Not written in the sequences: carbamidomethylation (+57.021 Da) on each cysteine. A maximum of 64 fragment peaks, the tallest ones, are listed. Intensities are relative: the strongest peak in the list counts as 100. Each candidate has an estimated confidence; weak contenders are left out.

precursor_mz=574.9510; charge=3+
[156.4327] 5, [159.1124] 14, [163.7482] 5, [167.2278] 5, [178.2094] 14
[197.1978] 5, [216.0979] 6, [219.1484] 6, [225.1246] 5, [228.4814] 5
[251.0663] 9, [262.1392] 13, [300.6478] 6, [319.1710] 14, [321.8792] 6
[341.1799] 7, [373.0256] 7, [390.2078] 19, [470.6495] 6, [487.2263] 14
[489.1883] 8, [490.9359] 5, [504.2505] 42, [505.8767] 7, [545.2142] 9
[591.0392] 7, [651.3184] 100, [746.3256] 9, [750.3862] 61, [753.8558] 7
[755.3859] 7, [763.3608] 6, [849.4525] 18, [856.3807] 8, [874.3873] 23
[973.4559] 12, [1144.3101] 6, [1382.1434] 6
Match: IGGSASSGEQVVFNASGR 0.90
Chemical formula: C71H115N23O27 | Monoisotopic mass: 1721.8333 Da | Precursor error: -1.2 ppm | Cleavages seen: 7 of 17 | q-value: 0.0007 | Protein: DNA topoisomerase 1 (topA, A0R5D9) | Order not fixed by the main ion series: I1-E9, S16-R18
Matched peaks: internal GSA at 216.0979, y3 at 319.1710, y4 at 390.2078, y5-17 at 487.2263, y5 at 504.2505, y6 at 651.3184, b9 at 746.3256, y7 at 750.3862, y8 at 849.4525, b10-18 at 856.3807, b10 at 874.3873, b11 at 973.4559

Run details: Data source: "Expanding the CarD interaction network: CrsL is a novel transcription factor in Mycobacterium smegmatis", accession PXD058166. Sample organism: Mycolicibacterium smegmatis. Sample details: material: cells; genotype: wild type (untagged); time: exponential phase (6 h); medium: Middlebrook 7H9 with 0.2% glycerol and 0.05% Tween 80; extract: anti-FLAG immunoprecipitation eluate. The digesting enzyme was trypsin. Acquisition details: instrument Orbitrap Fusion Lumos, fragmentation HCD.